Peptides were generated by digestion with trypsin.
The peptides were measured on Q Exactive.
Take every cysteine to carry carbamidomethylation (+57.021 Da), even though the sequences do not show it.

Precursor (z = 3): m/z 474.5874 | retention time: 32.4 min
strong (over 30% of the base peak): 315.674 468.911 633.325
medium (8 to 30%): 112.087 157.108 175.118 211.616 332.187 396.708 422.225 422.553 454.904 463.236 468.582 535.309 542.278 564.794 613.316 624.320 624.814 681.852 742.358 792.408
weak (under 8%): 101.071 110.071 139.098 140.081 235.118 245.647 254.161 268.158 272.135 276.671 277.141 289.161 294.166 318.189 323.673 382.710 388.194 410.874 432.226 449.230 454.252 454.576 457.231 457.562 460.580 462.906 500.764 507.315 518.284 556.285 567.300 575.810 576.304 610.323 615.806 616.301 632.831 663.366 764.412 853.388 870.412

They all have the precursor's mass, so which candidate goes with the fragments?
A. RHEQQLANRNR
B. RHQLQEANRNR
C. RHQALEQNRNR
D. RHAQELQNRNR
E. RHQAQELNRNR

Select B (RHQLQEANRNR).

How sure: high
Assignments: 175.118: y(1), 289.161: y(2), 315.674: y(5)^2, 500.764: y(8)^2, 564.794: y(9)^2, 633.325: y(10)^2, 422.553: y(10)^3, 294.166: b(2), 422.225: b(3), 211.616: b(3)^2, 535.309: b(4), 268.158: b(4)^2, 663.366: b(5), 332.187: b(5)^2, 792.408: b(6), 396.708: b(6)^2, 432.226: b(7)^2, 567.300: b(9)^2, 624.320: b(10)^2, 157.108: y(1)-18, 272.135: y(2)-17, 542.278: y(4)-17, 613.316: y(5)-17, 742.358: y(6)-17, 870.412: y(7)-17, 556.285: y(9)-17^2, 624.814: y(10)-17^2, 277.141: b(2)-17, 518.284: b(4)-17, 323.673: b(5)-17^2, 388.194: b(6)-17^2, 615.806: b(10)-17^2, 507.315: a(4), 764.412: a(6), 468.582: p-18^3, 468.911: p-17^3, 101.071: imm(Q), 110.071: imm(H), 112.087: imm(R-17)